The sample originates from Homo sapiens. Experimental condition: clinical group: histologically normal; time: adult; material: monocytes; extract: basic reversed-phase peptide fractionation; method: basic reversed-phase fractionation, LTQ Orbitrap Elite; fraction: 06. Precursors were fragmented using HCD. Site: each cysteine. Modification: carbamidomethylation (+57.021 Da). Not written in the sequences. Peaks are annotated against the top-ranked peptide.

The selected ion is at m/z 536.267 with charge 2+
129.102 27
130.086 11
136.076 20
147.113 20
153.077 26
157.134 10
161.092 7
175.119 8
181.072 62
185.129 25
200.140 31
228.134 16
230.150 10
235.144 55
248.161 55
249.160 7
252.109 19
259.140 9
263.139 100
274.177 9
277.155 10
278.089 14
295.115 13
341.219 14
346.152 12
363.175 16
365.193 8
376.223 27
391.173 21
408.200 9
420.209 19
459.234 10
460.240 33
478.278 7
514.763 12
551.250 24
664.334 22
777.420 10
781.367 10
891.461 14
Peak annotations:
- y1 +K, 147.113
- y2 +T, 248.161
- y4 +GD, 420.209
- y5 +M, 551.250
- y6 +L, 664.334
- y7 +L, 777.420
- y8 +N, 891.461
- b1 +[+43.0058]-H, 181.072
- b2 +N, 295.115
- b3 +L, 408.200
- y1-H2O, 129.102
- y1-NH3, 130.086
- y2-H2O, 230.150
- b2-NH3, 278.089
- b3-NH3, 391.173
- a1, 153.077
- NLL internal, 341.219
Candidates, best first:
1) [+43.0058]-HNLLMGDTK (prob. 0.99)
Modified residues: carbamylation on the N-terminus
Formula: C44H74N14O15S
Calculated mass: 1070.5179 Da
Intensity explained: 44%
Measured neutral mass: 1070.519 Da